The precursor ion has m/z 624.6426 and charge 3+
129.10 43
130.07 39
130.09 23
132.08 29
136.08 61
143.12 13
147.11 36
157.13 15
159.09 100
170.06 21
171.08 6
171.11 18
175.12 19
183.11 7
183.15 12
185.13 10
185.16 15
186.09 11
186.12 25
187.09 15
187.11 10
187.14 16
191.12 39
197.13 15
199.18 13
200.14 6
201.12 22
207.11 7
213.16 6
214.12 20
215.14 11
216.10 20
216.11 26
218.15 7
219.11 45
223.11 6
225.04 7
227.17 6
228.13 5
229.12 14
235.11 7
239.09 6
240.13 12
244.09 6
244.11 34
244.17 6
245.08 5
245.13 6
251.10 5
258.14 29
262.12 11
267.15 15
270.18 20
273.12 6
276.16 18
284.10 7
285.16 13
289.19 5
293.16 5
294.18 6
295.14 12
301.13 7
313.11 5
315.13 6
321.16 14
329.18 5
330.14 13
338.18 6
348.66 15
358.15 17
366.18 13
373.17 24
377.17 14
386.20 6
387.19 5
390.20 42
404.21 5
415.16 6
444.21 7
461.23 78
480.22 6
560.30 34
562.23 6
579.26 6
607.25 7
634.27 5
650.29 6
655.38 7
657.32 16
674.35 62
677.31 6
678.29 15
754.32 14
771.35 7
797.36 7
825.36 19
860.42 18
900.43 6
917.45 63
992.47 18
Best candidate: FAFFNSGAIGWNVANEK
Confidence: firm, 99%
Calculated mass: 1870.9002 Da | Explained intensity: 63% | Cleavages seen: 11 of 16 | Measured neutral mass: 1870.906 Da | Order not shown by the fragments: F1-A2, F4-G7, A8-I9
Assignments: 159.09 Imm-W, 461.23 y4, 917.45 y8, 674.35 y6, 219.11 b2, 129.10 y1-18, 390.20 y3, 191.12 a2, 147.11 y1, 560.30 y5, 244.11 int. GW, 258.14 y2-18, 216.11 int. GW-28, 186.12 int. NV-28, 373.17 y3-17, 130.09 y1-17, 214.12 int. NV, 216.10 int. SGA, 825.36 b8-17, 860.42 y7, 276.16 y2, 171.11 int. IG, 358.15 int. GWN, 657.32 y6-17, 187.09 y3-17^2, 157.13 int. AI-28, 267.15 int. FF-28, 754.32 b7-17, 366.18 b3, 330.14 int. NSGA, 285.16 int. NVA, 143.12 int. IG-28, 295.14 int. FF, 186.09 int. AN, 262.12 int. FN, 185.13 int. AI, 771.35 b7, 301.13 int. WN, 444.21 y4-17, 338.18 a3, 900.43 y8-17, 315.13 int. ANE, 244.09 int. NE, 329.18 int. SGAI

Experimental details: Protease for the digest: trypsin. Fragmentation by HCD; spectra measured on Q Exactive.